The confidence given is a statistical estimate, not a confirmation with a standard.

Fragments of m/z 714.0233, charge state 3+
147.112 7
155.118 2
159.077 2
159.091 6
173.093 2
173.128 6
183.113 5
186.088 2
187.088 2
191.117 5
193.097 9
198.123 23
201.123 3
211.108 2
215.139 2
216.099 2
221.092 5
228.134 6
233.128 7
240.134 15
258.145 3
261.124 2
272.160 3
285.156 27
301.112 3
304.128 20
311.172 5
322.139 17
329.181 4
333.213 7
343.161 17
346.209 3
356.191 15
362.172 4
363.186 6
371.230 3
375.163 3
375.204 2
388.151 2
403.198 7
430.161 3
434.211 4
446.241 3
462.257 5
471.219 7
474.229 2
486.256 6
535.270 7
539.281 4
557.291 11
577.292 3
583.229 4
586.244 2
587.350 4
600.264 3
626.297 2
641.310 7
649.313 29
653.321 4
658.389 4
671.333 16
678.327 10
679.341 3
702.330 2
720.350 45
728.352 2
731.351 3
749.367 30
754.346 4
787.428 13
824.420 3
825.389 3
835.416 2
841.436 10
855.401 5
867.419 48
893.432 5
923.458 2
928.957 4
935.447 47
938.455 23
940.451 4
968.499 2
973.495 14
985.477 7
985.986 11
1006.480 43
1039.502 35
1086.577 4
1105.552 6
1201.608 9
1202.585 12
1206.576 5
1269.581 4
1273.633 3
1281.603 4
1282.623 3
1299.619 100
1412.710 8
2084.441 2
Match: (+57.02)-INADEKLPYTAFANSDSVK - 90%
PTMs: carbamidomethylation on the N-terminus | Chemical formula: C94H146N24O33 | Precursor error: -0.2 ppm | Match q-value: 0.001 | Precursor neutral mass: 2139.048 Da | Stretches of unproven order: P8-Y9, S15-D16, S17-V18
Peak annotations: 147.112 is y1, 173.093 is internal-TA, 186.088 is internal-NA, 233.128 is internal-PY-CO, 240.134 is internal-EK-H2O, 258.145 is internal-EK, 261.124 is internal-PY, 285.156 is b2, 301.112 is internal-NAD, 333.213 is y3, 356.191 is b3, 362.172 is internal-PYT, 371.230 is internal-EKL, 434.211 is y8(2+), 471.219 is b4, 486.256 is internal-DEKL, 535.270 is y5, 583.229 is b5-NH3, 600.264 is b5, 641.310 is y12-H2O(2+), 649.313 is y6, 720.350 is y7, 728.352 is b6, 824.420 is b7-NH3, 835.416 is y15(2+), 841.436 is b7, 867.419 is y8, 938.455 is y9, 985.477 is y18(2+), 985.986 is y18(2+) iso1, 1039.502 is y10, 1273.633 is b11, 1281.603 is y12-H2O, 1299.619 is y12, 1412.710 is y13

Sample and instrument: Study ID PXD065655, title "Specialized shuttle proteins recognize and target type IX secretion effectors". Source organism: Flavobacterium johnsoniae. Cells cross-linked with DSSO, lysed in DDM, anti-GFP agarose pull-down, short SDS-PAGE stacking, in-gel trypsin digest; nanoLC C18 50 cm, Q Exactive Plus, data-dependent top-10 HCD, label-free quantification. Conditions of this sample: strain: CJ1827 (streptomycin-resistant derivative of ATCC 17061); material: cell lysate; medium: Casitone Yeast Extract (CYE); extract: anti-GFP co-immunoprecipitation after DSSO cross-linking. Enzyme: trypsin. The instrument used was Q Exactive Plus. Fragment peaks have been charge-reduced to 1+ wherever their charge could be determined.